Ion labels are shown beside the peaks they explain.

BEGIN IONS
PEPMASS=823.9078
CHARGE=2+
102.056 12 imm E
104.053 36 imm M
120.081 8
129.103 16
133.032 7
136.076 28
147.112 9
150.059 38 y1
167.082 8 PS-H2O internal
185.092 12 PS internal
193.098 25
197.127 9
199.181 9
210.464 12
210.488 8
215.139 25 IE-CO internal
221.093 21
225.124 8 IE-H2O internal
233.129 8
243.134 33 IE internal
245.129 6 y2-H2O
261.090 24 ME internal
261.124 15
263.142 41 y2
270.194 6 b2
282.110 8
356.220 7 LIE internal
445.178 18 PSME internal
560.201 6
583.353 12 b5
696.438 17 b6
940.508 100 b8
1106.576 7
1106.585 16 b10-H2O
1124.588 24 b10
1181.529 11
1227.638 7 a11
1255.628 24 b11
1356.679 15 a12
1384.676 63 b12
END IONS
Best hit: LREALIEDPSMELM
Confidence: 0.99
Other contenders: n/a
Calculated monoisotopic mass: 1645.8055 Da
Precursor mass error: -2.7 ppm
Matched intensity: 73%
Order not fixed by the main ion series: L1-R2, E3-L5, E7-D8, P9-S10

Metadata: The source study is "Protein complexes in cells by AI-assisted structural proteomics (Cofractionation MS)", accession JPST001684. The sample was prepared from Bacillus subtilis subsp. subtilis str. 168. Sample details: strain: 168. Protein cleavage by trypsin. Measurements were performed with Q Exactive as the instrument.